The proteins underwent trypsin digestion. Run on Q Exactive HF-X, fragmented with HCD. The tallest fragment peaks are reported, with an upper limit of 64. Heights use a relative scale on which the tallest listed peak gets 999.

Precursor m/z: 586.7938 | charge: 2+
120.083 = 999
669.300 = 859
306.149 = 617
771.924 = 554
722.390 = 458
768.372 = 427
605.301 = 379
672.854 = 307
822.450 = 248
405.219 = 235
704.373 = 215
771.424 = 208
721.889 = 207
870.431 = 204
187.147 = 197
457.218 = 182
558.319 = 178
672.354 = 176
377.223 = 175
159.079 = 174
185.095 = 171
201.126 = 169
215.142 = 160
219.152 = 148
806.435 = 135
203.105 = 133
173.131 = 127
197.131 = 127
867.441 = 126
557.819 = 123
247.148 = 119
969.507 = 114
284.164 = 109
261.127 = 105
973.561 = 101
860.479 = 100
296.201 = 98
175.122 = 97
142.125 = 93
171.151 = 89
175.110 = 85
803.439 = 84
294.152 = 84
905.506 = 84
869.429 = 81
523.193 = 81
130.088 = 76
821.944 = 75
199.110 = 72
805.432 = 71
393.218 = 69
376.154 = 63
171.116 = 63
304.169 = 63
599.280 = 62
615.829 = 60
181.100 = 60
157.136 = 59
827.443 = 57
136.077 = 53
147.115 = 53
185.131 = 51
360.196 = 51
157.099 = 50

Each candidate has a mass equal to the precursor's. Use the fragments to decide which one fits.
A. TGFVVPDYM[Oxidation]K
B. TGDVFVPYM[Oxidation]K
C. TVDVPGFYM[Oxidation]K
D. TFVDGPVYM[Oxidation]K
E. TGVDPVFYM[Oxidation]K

A, namely TGFVVPDYM[Oxidation]K. Matched b and y ions per candidate: 9 for A, 4 for B, 4 for C, 3 for D and 4 for E.

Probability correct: 99%
Peaks accounted for: y1 at 147.115; y2 at 294.152; y3 at 457.218; y5 at 669.300; y6 at 768.372; y7 at 867.441; b2 at 159.079; b3 at 306.149; b4 at 405.219; y1-NH3 at 130.088; y3-CH4SO at 393.218; y5-CH4SO at 605.301; y6-CH4SO at 704.373; y7-CH4SO at 803.439; a4 at 377.223; internal-VVP at 296.201; internal-GFV at 304.169; internal-PDY at 376.154; internal-PDYM[Oxidation] at 523.193; imm. F at 120.083; imm. Y at 136.077